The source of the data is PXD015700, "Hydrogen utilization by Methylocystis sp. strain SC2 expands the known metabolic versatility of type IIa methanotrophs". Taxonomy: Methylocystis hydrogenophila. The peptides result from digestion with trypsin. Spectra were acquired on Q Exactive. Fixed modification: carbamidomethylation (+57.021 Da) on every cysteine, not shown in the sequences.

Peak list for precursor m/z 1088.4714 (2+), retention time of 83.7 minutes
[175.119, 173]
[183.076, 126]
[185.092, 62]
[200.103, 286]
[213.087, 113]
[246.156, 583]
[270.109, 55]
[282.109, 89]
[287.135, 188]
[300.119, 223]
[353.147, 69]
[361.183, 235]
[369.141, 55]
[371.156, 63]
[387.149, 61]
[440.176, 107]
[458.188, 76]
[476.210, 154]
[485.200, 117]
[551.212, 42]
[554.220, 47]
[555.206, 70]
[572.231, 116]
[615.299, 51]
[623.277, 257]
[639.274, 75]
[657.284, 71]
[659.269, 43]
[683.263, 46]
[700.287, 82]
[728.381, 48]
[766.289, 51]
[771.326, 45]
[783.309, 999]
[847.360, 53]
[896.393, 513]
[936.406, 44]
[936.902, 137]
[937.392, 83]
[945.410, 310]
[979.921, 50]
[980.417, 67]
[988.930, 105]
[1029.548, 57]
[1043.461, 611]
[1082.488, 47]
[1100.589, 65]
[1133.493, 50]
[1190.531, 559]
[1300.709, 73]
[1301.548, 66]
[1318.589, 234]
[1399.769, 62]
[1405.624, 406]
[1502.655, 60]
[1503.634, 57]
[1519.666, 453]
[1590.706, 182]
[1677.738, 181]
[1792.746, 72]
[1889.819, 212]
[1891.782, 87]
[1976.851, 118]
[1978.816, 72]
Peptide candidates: {"AQSPDSANSQFFICFDDAR": "99%"}
Mods: only the fixed ones
Mass error: -2.1 ppm
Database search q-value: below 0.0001
Measured neutral mass: 2174.928 Da
Fragment assignments:
[175.119, 173] = y1
[183.076, 126] = b2-NH3
[185.092, 62] = int SP
[200.103, 286] = b2
[213.087, 113] = int PD
[246.156, 583] = y2
[270.109, 55] = b3-NH3
[282.109, 89] = int SPD-H2O
[287.135, 188] = b3
[300.119, 223] = int SPD
[353.147, 69] = n/a
[361.183, 235] = y3
[369.141, 55] = n/a
[371.156, 63] = int PDSA
[387.149, 61] = int SPDS
[440.176, 107] = n/a
[458.188, 76] = n/a
[476.210, 154] = y4
[485.200, 117] = int PDSAN
[551.212, 42] = n/a
[554.220, 47] = n/a
[555.206, 70] = n/a
[572.231, 116] = int PDSANS
[615.299, 51] = n/a
[623.277, 257] = y5
[639.274, 75] = b7-H2O
[657.284, 71] = b7
[659.269, 43] = n/a
[683.263, 46] = n/a
[700.287, 82] = n/a
[728.381, 48] = n/a
[766.289, 51] = y6-NH3
[771.326, 45] = b8
[783.309, 999] = y6
[847.360, 53] = n/a
[896.393, 513] = y7
[936.406, 44] = y16-H2O++
[936.902, 137] = y16-NH3++
[937.392, 83] = n/a
[945.410, 310] = y16++
[979.921, 50] = y17-H2O++
[980.417, 67] = y17-NH3++
[988.930, 105] = y17++
[1029.548, 57] = n/a
[1043.461, 611] = y8
[1082.488, 47] = n/a
[1100.589, 65] = n/a
[1133.493, 50] = b11
[1190.531, 559] = y9
[1300.709, 73] = n/a
[1301.548, 66] = n/a
[1318.589, 234] = y10
[1399.769, 62] = n/a
[1405.624, 406] = y11
[1502.655, 60] = n/a
[1503.634, 57] = n/a
[1519.666, 453] = y12
[1590.706, 182] = y13
[1677.738, 181] = y14
[1792.746, 72] = y15
[1889.819, 212] = y16
[1891.782, 87] = n/a
[1976.851, 118] = y17
[1978.816, 72] = n/a